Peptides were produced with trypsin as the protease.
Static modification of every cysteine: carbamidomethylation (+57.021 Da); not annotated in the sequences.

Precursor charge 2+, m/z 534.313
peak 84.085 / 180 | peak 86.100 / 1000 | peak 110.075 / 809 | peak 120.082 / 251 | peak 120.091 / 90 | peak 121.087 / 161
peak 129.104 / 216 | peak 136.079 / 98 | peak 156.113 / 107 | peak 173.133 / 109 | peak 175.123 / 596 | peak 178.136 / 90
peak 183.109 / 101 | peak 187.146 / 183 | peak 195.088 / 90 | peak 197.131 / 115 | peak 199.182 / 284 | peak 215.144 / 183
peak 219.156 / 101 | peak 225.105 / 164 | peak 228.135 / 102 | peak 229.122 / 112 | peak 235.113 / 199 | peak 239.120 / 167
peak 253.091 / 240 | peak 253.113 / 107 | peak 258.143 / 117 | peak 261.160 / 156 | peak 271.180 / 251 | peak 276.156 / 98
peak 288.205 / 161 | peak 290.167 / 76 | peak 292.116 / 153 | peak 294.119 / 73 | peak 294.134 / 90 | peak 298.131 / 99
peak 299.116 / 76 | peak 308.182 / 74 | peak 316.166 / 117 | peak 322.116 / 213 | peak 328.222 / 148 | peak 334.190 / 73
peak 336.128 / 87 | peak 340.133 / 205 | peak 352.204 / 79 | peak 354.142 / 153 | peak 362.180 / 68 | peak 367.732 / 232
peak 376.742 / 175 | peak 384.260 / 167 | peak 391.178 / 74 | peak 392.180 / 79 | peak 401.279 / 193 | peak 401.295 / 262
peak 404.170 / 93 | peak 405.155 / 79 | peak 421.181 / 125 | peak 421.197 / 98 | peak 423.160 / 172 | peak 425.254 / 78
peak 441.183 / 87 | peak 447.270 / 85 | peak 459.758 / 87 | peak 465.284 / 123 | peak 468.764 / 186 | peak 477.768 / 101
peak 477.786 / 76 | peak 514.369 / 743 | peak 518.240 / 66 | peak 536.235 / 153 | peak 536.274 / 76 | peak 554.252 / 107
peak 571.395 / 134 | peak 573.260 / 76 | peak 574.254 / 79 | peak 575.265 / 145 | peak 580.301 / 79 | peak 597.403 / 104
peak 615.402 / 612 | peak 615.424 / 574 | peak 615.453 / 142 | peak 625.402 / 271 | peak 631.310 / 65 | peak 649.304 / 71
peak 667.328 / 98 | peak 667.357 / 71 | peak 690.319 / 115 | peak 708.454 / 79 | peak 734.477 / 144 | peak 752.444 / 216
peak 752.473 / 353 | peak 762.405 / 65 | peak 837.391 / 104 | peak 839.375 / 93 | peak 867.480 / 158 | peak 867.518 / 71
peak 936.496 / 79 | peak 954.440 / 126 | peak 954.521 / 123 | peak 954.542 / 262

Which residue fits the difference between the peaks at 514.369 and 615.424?
The spacing of 101.055 matches threonine (T), whose residue mass is 101.048.

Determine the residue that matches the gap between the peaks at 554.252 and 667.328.
Difference 113.076, in line with leucine or isoleucine (L/I) (residue mass 113.084).

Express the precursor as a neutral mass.
1066.611 Da. Working: subtract the proton mass 1.00728 from the m/z, then multiply by 2.

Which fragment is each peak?
288.205,y2
401.295,y3
514.369,y4
615.424,y5
752.473,y6
376.742,y6++
867.518,y7
954.542,y8
477.768,y8++
554.252,b5
667.328,b6
271.180,y2-NH3
384.260,y3-NH3
597.403,y5-H2O
734.477,y6-H2O
367.732,y6-H2O++
425.254,y7-H2O++
468.764,y8-H2O++
183.109,b2-H2O
762.405,b7-H2O
328.222,internal TLL
336.128,internal DHT-H2O
354.142,internal DHT
465.284,internal HTLL

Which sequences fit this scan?
1. ISDHTLLIR 0.99